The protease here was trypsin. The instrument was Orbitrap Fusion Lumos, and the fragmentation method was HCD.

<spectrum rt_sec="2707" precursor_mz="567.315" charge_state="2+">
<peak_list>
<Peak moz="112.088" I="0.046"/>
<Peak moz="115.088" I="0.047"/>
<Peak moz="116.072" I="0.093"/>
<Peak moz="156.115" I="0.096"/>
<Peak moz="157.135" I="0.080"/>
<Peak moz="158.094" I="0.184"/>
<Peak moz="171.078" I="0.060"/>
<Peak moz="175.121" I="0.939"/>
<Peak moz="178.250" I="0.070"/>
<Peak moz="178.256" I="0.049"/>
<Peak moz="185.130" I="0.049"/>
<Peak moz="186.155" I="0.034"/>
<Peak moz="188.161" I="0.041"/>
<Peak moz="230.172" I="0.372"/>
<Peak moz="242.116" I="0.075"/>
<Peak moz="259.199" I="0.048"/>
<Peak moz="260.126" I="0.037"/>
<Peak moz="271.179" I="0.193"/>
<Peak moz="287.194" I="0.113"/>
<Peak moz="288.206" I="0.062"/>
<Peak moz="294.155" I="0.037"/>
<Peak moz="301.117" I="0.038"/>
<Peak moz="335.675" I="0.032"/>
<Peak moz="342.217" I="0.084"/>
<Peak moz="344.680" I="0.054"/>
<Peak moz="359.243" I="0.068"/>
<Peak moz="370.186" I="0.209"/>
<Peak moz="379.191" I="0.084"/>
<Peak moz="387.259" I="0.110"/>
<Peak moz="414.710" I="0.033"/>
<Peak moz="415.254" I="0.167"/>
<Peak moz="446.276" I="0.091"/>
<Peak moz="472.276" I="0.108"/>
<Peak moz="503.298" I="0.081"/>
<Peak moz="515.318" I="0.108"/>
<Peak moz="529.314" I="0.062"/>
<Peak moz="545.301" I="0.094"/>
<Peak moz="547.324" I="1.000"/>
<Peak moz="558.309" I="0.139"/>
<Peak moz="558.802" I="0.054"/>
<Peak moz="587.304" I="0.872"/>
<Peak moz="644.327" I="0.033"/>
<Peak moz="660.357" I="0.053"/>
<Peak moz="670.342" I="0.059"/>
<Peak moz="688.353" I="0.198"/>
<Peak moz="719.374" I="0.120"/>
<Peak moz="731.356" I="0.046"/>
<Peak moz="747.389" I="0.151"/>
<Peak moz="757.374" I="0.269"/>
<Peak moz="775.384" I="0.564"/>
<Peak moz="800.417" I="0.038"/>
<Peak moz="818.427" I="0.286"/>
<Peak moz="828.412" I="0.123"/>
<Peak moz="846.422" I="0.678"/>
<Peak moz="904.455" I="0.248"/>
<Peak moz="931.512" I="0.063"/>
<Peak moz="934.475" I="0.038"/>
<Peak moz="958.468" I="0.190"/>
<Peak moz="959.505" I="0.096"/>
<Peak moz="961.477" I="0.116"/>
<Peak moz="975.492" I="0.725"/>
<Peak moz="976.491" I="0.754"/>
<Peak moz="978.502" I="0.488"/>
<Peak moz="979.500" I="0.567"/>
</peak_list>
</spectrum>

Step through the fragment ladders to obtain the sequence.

Converting the precursor at m/z 567.315 (2+) to neutral mass gives 1132.615 Da.

From the C-terminus, the y series, with water plus one proton (19.018) as its origin:
y1 175.121: +156.103 = R
y2 288.206: +113.085 = L/I
y3 359.243: +71.037 = A
y4 446.276: +87.033 = S
y5 547.324: +101.048 = T
y7 719.374: +172.050 = tentatively D + G, order unknown
Going from the last y ion to the whole peptide (MH+): 414.25 = tentatively A + N, or G + Q, after taking off the terminal +229.16, order unknown

With a proton (1.007) as the starting point, the b ladder from the N-terminus reads:
b1 287.194: +286.187 = G with the terminal +229.16
b2 415.254: +128.060 = Q
b3 472.276: +57.022 = G
b4 587.304: +115.028 = D
b5 688.353: +101.049 = T
b6 775.384: +87.031 = S
b7 846.422: +71.038 = A
b8 959.505: +113.083 = L/I
What is left from the last b ion to MH+ less water: 156.11 = R

With a calculated mass of 1132.604 Da, (+229.16)-GQGDTSAIR is the matched peptide. The ladders do not distinguish L from I.

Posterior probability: 99%
Ion assignments: y1 +R at 175.121; y2 +I at 288.206; y3 +A at 359.243; y4 +S at 446.276; y5 +T at 547.324; y7 +GD at 719.374; b1 +(+229.16)-G at 287.194; b2 +Q at 415.254; b3 +G at 472.276; b4 +D at 587.304; b5 +T at 688.353; b6 +S at 775.384; b7 +A at 846.422; b8 +I at 959.505; y1-NH3 at 158.094; y2-NH3 at 271.179; y3-NH3 at 342.217; y5-H2O at 529.314; b5-H2O at 670.342; b6-H2O at 757.374; b7-H2O at 828.412; a1 at 259.199; a2 at 387.259; a5 at 660.357; a6 at 747.389; a7 at 818.427; a8 at 931.512; parent-H2O 2+ at 558.309; parent-NH3 2+ at 558.802; int. AI-CO at 157.135; int. AI at 185.130; int. TSA-H2O at 242.116; int. TSA at 260.126; int. QGD at 301.117; imm(R-NH3) at 112.088; intact tag at 230.172